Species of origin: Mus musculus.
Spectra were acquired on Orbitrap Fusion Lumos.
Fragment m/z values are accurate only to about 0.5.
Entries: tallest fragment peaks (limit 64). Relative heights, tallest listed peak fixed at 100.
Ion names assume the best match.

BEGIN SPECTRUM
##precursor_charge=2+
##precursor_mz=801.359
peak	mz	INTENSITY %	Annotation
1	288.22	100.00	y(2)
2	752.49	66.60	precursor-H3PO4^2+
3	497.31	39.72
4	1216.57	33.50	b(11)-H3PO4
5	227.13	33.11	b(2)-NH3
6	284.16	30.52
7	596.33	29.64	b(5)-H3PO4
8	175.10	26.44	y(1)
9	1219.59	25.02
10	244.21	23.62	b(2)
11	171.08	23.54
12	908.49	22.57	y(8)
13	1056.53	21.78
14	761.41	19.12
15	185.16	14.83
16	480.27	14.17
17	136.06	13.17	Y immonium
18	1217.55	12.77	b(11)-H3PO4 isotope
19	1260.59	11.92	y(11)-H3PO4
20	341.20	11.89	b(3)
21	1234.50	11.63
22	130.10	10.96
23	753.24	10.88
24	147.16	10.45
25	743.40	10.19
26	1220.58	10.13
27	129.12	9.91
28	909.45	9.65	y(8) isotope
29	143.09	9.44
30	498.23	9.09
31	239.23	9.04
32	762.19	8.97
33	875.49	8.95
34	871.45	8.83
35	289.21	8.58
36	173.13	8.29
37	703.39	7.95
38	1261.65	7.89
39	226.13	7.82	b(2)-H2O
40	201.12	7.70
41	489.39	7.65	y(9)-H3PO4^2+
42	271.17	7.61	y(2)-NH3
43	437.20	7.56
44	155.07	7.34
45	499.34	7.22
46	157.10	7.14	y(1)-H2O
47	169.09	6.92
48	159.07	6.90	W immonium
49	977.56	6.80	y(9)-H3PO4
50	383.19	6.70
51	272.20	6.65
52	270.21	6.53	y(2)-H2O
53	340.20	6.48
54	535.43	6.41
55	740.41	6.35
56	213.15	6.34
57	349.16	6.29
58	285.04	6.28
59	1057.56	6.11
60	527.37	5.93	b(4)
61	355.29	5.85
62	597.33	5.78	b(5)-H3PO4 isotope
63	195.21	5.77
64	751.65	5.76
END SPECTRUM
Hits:
  SRPWS[+79.9663]PSASYDLR (80%)
  SRPWSPSAS[+79.9663]YDLR (10%)
  SRPWSPS[+79.9663]ASYDLR (5%)
Positional isomers that this scan does not fully resolve.
Protein: Anion exchange protein 3 (Slc4a3, P16283)
Position in protein: 220-232
Neutral mass: 1600.703 Da